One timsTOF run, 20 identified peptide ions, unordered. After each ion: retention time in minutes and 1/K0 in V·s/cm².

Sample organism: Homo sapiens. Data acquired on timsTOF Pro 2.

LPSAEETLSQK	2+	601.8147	45.1	0.941
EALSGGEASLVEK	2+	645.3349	49.4	0.971
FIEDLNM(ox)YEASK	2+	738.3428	59.8	1.022
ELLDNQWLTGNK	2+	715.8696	72.0	1.018
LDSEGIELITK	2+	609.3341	65.2	0.933
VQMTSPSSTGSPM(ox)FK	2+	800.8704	48.2	1.036
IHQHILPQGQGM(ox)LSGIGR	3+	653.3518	49.4	0.930
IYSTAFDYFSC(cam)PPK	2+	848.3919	76.4	1.094
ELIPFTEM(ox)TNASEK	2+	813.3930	64.7	1.078
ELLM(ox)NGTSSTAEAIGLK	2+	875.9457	65.4	1.122
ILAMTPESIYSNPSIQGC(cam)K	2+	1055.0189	74.8	1.202
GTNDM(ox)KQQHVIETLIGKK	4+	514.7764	46.0	0.794
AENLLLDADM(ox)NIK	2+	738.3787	68.1	1.052
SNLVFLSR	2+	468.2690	60.6	0.846
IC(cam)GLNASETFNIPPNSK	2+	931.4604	68.8	1.130
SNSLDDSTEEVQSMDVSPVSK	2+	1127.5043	64.0	1.234
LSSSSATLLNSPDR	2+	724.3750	50.4	1.026
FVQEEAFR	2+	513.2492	46.3	0.878
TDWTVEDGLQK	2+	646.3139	57.9	0.956
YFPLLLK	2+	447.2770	77.8	0.843